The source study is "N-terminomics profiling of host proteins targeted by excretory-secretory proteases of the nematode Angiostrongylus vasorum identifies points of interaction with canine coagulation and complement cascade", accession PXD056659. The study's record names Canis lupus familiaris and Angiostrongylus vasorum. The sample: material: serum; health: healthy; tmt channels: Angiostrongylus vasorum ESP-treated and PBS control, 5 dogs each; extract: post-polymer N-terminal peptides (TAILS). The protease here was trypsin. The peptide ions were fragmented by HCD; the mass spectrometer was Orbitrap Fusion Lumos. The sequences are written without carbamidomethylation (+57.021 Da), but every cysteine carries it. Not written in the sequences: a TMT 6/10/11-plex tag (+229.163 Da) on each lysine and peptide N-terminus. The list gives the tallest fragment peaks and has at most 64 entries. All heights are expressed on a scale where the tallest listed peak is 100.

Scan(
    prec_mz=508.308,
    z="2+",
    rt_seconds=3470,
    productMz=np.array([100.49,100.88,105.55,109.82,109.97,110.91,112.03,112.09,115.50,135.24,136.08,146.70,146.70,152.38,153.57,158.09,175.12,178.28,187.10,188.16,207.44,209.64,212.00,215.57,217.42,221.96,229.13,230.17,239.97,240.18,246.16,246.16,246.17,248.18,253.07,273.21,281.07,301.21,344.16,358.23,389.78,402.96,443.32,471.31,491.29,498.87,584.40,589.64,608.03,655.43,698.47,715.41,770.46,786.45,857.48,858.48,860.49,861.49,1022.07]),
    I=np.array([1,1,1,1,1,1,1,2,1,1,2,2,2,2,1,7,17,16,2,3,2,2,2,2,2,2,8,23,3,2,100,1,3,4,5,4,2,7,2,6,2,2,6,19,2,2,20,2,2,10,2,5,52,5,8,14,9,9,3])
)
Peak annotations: y1 +R (175.12), y2 +A (246.16), y7 (715.41), b1 +A (301.21), b2 +G (358.23), b3 +L (471.31), b4 +L (584.40), b5 +A (655.43), b6 +D (770.46), y1-NH3 (158.09), y2-NH3 (229.13), y3-NH3 (344.16), a1 (273.21), a3 (443.32), Imm-R-NH3 (112.09), intact tag (230.17)
Call: AGLLADAR
Chance of being right: 0.99
Next best: -
Monoisotopic mass: 1014.6025 Da; Intensity explained: 69%; Bonds covered: 7 of 7; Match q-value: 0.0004; Order not fixed by the main ion series: none